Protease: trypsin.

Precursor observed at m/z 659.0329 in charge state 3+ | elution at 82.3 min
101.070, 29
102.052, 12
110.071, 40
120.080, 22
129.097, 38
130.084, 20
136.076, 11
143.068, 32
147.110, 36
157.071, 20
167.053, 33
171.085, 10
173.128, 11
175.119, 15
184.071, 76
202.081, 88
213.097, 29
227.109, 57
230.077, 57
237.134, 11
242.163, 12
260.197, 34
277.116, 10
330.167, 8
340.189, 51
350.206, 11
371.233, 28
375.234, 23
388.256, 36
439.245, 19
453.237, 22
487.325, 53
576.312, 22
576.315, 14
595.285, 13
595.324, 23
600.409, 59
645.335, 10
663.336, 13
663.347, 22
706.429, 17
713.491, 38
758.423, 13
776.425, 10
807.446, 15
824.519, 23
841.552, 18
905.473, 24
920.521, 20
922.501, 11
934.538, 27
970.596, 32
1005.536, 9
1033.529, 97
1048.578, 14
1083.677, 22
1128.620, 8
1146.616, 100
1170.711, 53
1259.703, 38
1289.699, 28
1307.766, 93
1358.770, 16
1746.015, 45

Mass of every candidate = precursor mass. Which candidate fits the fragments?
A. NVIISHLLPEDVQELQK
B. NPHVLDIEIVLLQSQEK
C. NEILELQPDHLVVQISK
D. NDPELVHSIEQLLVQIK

It's D: NDPELVHSIEQLLVQIK.

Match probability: 99%
Interpreted peaks:
1307.766 y11
202.081 a2
600.409 y5
230.077 b2
487.325 y4
1170.711 y10
340.189 internal PEL
1746.015 y15
110.071 imm H
713.491 y6
388.256 y3
260.197 y2
970.596 y8
101.070 imm Q
371.233 y3-NH3
824.519 y7-NH3
1083.677 y9
663.347 internal PELVHS
130.084 y1-NH3
841.552 y7
576.315 internal PELVH
330.167 internal SIE